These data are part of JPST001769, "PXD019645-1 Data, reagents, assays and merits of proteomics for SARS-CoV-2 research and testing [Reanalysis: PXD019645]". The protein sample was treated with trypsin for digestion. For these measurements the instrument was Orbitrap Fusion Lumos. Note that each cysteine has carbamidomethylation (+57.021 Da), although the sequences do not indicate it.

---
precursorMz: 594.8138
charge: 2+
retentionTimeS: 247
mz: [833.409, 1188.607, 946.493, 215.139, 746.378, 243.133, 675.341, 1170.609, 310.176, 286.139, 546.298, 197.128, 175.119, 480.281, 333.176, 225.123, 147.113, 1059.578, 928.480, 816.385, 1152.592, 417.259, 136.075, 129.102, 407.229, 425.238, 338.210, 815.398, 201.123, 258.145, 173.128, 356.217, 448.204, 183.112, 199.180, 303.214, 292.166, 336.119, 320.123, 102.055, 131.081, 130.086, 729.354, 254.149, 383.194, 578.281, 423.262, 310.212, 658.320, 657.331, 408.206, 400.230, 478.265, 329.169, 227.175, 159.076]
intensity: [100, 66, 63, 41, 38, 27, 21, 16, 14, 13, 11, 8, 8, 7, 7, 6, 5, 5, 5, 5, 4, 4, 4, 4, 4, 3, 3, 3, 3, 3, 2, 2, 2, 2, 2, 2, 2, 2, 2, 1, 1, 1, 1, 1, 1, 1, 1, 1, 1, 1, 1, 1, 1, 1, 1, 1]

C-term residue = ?
Arginine (R).

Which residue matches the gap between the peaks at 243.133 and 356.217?
The gap equals 113.084 and corresponds to leucine or isoleucine (L/I), which has a residue mass of 113.084.

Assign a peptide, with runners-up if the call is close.
ELLSAEENKR
Reliability: secure

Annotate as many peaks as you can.
102.055 → a1+
131.081 → internal SA-CO
159.076 → internal SA
173.128 → internal LS-CO
175.119 → y1+
183.112 → internal LS-H2O
199.180 → internal LL-CO
201.123 → internal LS
215.139 → a2+
225.123 → b2-H2O+
227.175 → internal LL
243.133 → b2+
303.214 → y2+
329.169 → y5-H2O++
338.210 → b3-H2O+
356.217 → b3+
400.230 → y3-NH3+
408.206 → y7-H2O++
417.259 → y3+
425.238 → b4-H2O+
546.298 → y4+
657.331 → y5-H2O+
658.320 → y5-NH3+
675.341 → y5+
729.354 → y6-NH3+
746.378 → y6+
815.398 → y7-H2O+
816.385 → y7-NH3+
833.409 → y7+
928.480 → y8-H2O+
946.493 → y8+
1059.578 → y9+